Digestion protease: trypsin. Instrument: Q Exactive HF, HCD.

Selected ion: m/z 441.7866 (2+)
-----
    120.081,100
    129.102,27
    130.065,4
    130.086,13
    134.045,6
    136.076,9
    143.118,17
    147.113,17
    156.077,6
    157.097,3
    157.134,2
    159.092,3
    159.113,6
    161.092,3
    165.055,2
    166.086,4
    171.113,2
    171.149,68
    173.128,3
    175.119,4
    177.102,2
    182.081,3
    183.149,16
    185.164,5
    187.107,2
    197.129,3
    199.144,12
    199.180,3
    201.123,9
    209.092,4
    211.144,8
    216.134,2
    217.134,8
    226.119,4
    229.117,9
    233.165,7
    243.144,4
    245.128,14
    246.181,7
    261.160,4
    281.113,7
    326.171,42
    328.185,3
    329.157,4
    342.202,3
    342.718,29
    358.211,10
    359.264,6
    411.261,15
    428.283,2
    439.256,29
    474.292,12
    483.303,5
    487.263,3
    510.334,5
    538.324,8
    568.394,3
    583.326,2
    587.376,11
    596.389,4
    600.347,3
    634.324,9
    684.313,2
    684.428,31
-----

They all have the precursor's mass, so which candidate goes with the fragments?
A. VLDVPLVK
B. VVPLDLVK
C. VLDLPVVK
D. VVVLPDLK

It's B: VVPLDLVK. b and y ion matches: 4 for A, 8 for B, 4 for C and 4 for D.

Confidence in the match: 99%
Peak labels: {"129.102": "y(1)-H2O", "130.086": "y(1)-NH3", "147.113": "y(1)", "171.149": "a(2)", "199.144": "b(2)", "246.181": "y(2)", "326.171": "internal-PLD", "328.185": "internal-DLV", "342.202": "internal-LDL", "342.718": "y(6)++", "359.264": "y(3)", "439.256": "internal-PLDL", "474.292": "y(4)", "538.324": "internal-PLDLV", "587.376": "y(5)", "684.428": "y(6)"}